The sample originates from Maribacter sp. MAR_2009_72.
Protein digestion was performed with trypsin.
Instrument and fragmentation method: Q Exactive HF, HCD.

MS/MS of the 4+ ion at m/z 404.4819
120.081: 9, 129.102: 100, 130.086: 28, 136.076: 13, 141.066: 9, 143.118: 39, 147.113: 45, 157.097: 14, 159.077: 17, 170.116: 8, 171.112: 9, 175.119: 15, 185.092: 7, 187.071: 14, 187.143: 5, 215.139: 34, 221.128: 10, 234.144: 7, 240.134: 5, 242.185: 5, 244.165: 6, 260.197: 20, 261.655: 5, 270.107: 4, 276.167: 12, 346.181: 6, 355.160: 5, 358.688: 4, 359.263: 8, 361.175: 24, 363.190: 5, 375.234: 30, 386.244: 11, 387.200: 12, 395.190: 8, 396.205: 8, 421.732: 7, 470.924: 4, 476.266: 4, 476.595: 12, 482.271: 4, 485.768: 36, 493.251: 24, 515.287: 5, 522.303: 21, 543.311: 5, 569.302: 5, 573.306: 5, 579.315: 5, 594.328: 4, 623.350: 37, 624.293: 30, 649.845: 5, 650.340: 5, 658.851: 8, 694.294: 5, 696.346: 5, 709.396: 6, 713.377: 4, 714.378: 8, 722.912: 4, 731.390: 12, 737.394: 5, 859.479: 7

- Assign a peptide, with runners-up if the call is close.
  AVKENTLKDEQVLK, probability 0.99

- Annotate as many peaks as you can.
  147.113 [y1], 260.197 [y2], 359.263 [y3], 244.165 [y4(2+)], 731.390 [y6], 859.479 [y7], 594.328 [y10(2+)], 658.851 [y11(2+)], 722.912 [y12(2+)], 482.271 [y12(3+)], 515.287 [y13(3+)], 171.112 [b2], 129.102 [y1-H2O], 130.086 [y1-NH3], 242.185 [y2-H2O], 713.377 [y6-H2O], 714.378 [y6-NH3], 421.732 [y7-NH3(2+)], 649.845 [y11-H2O(2+)], 650.340 [y11-NH3(2+)], 143.118 [a2]

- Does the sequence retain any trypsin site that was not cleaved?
  Missed cleavage count: 2; located after K3 and K8.

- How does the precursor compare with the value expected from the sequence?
  Error -0.2 ppm vs. calculated m/z 404.4820.

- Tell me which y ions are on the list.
  y1, y2, y3, y4, y6, y7, y10, y11, y12 and y13.

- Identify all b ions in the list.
  b2.